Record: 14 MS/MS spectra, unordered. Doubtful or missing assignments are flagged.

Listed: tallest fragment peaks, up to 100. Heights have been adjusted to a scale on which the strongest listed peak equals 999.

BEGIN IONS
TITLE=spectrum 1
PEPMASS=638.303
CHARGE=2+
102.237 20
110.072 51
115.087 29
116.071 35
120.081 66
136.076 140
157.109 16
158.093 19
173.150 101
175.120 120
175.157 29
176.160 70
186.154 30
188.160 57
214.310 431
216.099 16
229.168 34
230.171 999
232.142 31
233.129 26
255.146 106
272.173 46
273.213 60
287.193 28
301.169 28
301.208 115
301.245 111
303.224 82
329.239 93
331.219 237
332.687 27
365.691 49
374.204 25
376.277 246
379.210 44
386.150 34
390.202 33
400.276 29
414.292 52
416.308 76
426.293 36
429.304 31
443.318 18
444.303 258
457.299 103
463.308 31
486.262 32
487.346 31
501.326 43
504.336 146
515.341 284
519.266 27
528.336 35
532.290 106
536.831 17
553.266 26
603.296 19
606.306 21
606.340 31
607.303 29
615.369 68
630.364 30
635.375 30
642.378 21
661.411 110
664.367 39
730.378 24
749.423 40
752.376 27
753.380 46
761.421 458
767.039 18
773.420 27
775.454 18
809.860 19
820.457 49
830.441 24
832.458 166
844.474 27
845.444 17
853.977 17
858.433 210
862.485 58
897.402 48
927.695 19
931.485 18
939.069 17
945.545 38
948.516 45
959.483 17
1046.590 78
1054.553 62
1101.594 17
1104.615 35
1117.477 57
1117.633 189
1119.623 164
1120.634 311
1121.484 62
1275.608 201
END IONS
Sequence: (+229.16)-C(+57.02)YQSEFGR (0.45)
Peak identities: 120.081 (imm. F), 136.076 (imm. Y), 157.109 (y1-H2O), 158.093 (y1-NH3), 175.120 (y1), 230.171 (tag ion), 232.142 (y2), 379.210 (y3), 390.202 (b1), 553.266 (b2), 897.402 (b5), 1275.608 (precursor)

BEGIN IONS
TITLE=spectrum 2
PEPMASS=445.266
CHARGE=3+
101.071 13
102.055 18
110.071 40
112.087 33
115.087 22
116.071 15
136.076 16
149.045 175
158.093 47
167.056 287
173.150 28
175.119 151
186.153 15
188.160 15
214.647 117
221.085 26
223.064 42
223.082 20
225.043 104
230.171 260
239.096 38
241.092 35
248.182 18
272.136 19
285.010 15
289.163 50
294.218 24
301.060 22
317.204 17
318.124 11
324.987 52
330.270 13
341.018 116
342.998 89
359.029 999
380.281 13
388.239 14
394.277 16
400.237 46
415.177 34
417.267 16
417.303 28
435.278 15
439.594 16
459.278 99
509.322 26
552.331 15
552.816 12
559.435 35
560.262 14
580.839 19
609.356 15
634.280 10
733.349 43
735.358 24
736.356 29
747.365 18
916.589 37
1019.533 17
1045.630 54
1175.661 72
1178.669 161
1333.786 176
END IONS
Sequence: (+229.16)-SLK(+229.16)EENR (0.80)
Peak identities: 102.055 (imm. E), 112.087 (imm. R-NH3), 158.093 (y1-NH3), 175.119 (y1), 230.171 (tag ion), 272.136 (y2-NH3), 289.163 (y2), 317.204 (b1), 394.277 (b3^2+), 439.594 (precursor-NH3^3+), 916.589 (b4), 1045.630 (b5), 1333.786 (precursor)

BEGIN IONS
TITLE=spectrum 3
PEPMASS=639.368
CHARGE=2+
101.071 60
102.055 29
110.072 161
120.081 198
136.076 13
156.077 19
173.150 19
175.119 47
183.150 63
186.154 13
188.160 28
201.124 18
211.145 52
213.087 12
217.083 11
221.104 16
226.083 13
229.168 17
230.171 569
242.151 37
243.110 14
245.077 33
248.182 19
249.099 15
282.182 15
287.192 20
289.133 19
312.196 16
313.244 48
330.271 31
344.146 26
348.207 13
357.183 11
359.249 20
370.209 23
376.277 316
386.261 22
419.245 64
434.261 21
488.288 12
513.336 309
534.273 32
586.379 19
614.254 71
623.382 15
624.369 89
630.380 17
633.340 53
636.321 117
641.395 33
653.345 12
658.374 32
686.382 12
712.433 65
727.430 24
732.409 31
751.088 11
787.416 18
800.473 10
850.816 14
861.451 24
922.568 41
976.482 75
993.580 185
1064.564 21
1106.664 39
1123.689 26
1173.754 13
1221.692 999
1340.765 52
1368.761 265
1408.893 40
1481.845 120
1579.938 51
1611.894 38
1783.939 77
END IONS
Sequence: unassigned

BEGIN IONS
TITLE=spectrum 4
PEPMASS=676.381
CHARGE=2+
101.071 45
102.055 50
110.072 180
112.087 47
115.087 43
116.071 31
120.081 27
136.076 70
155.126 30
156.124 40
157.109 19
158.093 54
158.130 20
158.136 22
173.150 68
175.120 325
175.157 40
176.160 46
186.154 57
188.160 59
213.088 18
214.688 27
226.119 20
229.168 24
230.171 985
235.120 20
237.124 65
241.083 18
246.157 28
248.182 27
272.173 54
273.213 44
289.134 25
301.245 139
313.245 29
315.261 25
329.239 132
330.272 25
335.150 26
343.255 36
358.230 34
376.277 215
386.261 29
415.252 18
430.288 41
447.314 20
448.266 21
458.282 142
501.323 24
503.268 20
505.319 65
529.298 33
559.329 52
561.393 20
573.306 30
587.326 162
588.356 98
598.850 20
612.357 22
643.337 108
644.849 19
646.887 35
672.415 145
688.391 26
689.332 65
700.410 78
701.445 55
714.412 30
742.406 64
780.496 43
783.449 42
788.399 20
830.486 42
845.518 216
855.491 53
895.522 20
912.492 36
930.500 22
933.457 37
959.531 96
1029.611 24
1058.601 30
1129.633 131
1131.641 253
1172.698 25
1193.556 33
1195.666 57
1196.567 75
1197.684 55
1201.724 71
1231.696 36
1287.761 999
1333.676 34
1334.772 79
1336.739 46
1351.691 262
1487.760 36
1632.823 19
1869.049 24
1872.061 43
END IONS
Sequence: (+229.16)-VEEIM(+15.99)EK(+229.16) (0.75)
Peak identities: 102.055 (imm. E), 230.171 (tag ion), 301.245 (a1), 329.239 (b1), 376.277 (y1), 430.288 (a2), 458.282 (b2), 505.319 (y2), 559.329 (a3), 587.326 (b3), 588.356 (y3-CH4SO), 672.415 (a4), 700.410 (b4), 701.445 (y4-CH4SO), 783.449 (b5-CH4SO), 830.486 (y5-CH4SO), 912.492 (b6-CH4SO), 959.531 (y6-CH4SO)

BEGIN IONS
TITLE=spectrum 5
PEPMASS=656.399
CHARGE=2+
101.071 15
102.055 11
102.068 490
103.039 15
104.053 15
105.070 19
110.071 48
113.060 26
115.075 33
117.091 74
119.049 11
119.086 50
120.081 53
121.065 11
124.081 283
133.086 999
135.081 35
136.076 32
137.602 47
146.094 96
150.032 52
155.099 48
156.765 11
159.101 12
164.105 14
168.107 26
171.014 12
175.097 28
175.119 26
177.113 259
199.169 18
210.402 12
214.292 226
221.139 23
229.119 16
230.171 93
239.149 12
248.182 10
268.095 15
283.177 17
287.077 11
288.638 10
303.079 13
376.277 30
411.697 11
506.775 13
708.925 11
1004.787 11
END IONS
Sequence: none found

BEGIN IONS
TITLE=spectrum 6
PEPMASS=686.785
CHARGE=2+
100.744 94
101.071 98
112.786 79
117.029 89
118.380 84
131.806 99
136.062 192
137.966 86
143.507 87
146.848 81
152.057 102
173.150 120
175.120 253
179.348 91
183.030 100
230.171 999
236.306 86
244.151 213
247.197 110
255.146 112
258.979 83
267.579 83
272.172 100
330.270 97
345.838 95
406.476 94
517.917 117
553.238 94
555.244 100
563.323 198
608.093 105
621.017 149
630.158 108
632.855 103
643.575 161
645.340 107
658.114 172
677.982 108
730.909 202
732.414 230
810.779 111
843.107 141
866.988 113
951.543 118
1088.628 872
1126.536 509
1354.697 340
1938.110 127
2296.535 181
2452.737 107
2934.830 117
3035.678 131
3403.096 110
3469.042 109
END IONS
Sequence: not identified

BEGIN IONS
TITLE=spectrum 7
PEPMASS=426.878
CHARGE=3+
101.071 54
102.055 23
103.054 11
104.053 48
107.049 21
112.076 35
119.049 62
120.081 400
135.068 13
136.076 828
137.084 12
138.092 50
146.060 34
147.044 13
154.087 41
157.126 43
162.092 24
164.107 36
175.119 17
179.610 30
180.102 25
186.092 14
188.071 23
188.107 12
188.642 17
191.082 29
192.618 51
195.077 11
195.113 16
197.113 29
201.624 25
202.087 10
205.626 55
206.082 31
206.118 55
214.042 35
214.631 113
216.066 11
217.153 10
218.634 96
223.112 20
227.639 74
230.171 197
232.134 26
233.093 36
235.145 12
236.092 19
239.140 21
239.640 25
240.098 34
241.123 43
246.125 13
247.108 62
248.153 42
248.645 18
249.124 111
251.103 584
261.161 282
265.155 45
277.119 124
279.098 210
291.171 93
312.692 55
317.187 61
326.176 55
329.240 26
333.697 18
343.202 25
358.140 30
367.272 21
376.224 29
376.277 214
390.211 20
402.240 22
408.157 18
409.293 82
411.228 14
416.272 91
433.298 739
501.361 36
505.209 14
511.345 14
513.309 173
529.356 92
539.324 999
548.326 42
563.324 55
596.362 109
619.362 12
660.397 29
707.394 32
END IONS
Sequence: not identified

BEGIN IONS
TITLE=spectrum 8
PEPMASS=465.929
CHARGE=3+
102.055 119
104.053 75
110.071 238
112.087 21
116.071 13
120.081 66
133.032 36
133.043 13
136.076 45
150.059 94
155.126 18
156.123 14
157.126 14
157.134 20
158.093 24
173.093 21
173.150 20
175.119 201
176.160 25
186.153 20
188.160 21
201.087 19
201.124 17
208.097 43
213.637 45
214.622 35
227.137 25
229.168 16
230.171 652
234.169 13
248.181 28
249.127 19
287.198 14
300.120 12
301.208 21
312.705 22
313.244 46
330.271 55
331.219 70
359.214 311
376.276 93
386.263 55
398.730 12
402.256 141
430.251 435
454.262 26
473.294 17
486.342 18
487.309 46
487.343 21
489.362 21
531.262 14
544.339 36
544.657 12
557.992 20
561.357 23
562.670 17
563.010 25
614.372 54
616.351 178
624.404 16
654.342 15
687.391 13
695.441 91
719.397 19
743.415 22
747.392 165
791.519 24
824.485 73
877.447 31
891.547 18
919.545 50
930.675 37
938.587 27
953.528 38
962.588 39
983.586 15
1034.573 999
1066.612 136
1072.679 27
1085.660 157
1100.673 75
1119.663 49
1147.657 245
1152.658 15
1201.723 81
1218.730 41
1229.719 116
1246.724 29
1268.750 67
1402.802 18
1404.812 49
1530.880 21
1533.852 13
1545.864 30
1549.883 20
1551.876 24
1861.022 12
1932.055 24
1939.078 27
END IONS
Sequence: unassigned

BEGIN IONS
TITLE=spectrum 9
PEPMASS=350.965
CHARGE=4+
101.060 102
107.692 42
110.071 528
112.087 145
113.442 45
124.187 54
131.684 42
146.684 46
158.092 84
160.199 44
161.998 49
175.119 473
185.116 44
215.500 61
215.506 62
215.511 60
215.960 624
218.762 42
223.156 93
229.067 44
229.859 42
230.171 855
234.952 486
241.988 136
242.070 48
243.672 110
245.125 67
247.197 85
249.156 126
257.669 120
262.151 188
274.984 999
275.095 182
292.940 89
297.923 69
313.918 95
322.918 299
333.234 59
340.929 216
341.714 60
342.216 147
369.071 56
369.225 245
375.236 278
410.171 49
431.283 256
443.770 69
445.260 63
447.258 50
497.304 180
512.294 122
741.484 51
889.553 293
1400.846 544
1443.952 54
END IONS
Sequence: (+229.16)-SQSK(+229.16)HISR (0.95)
PTMs: a TMT 6/10/11-plex tag on the N-terminus and a TMT 6/10/11-plex tag on K4 | Calculated monoisotopic mass: 1399.8301 Da | Intensity explained: 38%
Peak identities: 110.071 (imm. H), 112.087 (imm. R-NH3), 158.092 (y1-NH3), 175.119 (y1), 230.171 (tag ion), 245.125 (y2-NH3), 262.151 (y2), 375.236 (y3), 445.260 (b2), 512.294 (y4), 889.553 (b4), 1400.846 (precursor)

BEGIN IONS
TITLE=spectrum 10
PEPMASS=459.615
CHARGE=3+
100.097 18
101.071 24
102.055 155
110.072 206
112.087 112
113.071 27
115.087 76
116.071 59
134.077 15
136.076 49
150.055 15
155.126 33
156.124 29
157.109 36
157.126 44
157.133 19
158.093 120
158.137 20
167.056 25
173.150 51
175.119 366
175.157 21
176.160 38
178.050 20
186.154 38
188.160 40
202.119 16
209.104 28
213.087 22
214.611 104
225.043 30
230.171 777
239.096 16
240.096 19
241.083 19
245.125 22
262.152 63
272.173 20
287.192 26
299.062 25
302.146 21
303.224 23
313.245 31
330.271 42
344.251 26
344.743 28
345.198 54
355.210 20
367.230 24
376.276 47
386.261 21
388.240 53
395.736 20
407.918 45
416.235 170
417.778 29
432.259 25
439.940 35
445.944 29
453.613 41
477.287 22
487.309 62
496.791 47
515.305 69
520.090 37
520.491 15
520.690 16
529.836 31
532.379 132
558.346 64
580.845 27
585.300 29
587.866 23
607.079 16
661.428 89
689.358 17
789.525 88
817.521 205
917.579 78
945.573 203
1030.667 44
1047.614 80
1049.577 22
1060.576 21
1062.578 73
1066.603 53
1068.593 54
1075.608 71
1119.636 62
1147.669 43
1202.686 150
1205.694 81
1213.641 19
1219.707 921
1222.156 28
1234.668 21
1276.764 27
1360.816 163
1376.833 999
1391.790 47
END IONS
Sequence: (+229.16)-TK(+229.16)EQLGSR (0.65)
Peak identities: 101.071 (imm. Q), 102.055 (imm. E), 112.087 (imm. R-NH3), 157.109 (y1-H2O), 158.093 (y1-NH3), 175.119 (y1), 230.171 (tag ion), 245.125 (y2-NH3), 262.152 (y2), 302.146 (y3-NH3), 303.224 (a1), 344.743 (b2^2+), 432.259 (y4), 453.613 (precursor-H2O^3+), 515.305 (y7-NH3^2+), 529.836 (b5^2+), 558.346 (b6^2+), 689.358 (y6), 789.525 (a3), 817.521 (b3), 917.579 (a4), 945.573 (b4), 1376.833 (precursor)

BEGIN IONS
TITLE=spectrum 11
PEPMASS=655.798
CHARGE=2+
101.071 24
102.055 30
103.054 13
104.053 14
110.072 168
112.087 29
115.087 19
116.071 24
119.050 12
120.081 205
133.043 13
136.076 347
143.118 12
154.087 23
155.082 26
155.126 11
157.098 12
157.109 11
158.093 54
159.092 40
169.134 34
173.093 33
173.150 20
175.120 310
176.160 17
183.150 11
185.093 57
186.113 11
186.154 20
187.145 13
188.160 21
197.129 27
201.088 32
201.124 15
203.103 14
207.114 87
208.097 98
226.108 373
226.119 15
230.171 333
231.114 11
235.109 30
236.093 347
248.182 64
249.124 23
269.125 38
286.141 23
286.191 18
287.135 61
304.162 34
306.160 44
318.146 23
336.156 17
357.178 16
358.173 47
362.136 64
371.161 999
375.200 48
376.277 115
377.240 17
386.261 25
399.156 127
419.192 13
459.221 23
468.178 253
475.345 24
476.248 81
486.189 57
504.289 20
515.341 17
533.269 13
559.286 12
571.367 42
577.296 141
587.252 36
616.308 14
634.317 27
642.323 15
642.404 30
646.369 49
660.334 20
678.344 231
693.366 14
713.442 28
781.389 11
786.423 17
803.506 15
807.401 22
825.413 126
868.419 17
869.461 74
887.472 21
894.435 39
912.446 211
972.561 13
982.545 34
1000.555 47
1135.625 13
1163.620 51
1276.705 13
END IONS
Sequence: not identified

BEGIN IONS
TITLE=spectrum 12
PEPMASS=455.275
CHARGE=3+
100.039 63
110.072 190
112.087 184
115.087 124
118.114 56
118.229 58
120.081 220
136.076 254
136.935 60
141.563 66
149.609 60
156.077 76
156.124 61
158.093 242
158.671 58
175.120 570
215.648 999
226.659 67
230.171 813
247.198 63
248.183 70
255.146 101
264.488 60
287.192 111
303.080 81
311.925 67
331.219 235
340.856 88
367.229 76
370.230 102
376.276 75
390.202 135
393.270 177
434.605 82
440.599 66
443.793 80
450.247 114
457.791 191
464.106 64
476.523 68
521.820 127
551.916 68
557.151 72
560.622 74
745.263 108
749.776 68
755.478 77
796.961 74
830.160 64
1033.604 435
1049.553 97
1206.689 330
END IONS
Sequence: (+229.16)-TPK(+229.16)EQFR (0.70)
Peak identities: 112.087 (imm. R-NH3), 120.081 (imm. F), 158.093 (y1-NH3), 175.120 (y1), 230.171 (tag ion), 331.219 (b1), 393.270 (b3^2+), 450.247 (y3), 457.791 (b4^2+), 521.820 (b5^2+), 1033.604 (y6)

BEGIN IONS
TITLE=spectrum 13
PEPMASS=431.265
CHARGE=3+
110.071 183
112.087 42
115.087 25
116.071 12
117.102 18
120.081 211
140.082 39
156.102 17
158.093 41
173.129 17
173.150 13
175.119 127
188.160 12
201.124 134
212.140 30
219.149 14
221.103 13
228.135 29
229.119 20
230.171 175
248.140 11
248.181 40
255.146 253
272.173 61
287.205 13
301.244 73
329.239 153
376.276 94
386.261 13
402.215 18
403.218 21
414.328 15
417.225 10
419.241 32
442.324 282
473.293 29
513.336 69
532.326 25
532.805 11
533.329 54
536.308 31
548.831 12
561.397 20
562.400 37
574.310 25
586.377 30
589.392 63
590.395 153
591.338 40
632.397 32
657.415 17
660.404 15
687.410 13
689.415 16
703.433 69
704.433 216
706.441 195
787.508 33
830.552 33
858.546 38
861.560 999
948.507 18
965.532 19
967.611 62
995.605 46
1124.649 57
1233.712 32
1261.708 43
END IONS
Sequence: unassigned

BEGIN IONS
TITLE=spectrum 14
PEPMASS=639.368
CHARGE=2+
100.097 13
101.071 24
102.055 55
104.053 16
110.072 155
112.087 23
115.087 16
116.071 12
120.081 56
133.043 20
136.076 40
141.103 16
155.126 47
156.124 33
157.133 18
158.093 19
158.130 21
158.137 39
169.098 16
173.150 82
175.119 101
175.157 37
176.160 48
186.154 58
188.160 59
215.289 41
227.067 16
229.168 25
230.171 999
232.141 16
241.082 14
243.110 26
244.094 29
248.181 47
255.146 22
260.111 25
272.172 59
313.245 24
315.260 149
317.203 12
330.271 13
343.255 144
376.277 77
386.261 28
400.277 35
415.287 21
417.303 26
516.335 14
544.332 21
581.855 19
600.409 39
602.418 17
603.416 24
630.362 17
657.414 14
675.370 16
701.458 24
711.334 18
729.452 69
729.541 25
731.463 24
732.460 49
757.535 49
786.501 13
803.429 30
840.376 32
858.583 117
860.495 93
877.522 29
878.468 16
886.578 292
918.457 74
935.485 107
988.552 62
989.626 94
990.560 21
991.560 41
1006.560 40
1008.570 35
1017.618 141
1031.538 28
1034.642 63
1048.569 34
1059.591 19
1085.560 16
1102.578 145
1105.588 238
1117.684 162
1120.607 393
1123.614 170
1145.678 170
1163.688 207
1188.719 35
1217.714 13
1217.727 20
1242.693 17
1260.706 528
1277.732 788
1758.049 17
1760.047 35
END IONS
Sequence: (+229.16)-IGGSGM(+15.99)PGK(+229.16) (0.40)
Peak identities: 104.053 (imm. M), 230.171 (tag ion), 315.260 (a1), 343.255 (b1), 376.277 (y1), 400.277 (b2), 415.287 (y2-H2O), 516.335 (a4), 544.332 (b4), 630.362 (precursor-H2O^2+), 803.429 (y6-H2O), 878.468 (y7), 918.457 (y8-NH3), 935.485 (y8), 1277.732 (precursor)

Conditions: Organism of origin: Homo sapiens. Digestion of the proteins employed trypsin. MS used: Q Exactive HF-X. The peak lists were processed by MaxQuant, which moves fragments of known charge to their 1+ m/z.